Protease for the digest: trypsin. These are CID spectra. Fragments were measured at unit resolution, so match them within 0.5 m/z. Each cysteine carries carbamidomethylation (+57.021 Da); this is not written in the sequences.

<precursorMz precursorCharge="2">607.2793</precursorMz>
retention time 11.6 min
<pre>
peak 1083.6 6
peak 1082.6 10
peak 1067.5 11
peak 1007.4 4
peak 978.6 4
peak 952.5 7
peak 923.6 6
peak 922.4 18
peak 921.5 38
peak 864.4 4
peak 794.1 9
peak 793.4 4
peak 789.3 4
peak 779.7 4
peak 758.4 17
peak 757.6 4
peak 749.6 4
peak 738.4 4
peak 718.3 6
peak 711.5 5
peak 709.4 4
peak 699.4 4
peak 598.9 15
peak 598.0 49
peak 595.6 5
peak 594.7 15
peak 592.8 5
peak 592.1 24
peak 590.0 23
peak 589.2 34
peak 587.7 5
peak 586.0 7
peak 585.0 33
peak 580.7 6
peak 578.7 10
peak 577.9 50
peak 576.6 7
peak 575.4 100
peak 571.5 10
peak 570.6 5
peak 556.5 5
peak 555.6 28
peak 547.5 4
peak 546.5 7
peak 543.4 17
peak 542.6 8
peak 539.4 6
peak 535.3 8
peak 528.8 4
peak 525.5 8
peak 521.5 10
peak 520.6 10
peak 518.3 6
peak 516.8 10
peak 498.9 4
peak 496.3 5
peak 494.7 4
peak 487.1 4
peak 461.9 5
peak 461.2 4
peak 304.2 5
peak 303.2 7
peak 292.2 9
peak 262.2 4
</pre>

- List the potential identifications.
  GM[Oxidation]VREEAYDK
Estimated probability: 0.99

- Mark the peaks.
  - 598.0: precursor-18(2+)
- 589.2: b5
- 1067.5: b9
- 952.5: b8
- 718.3: b6
- 496.3: y4
- 789.3: b7
- 262.2: y2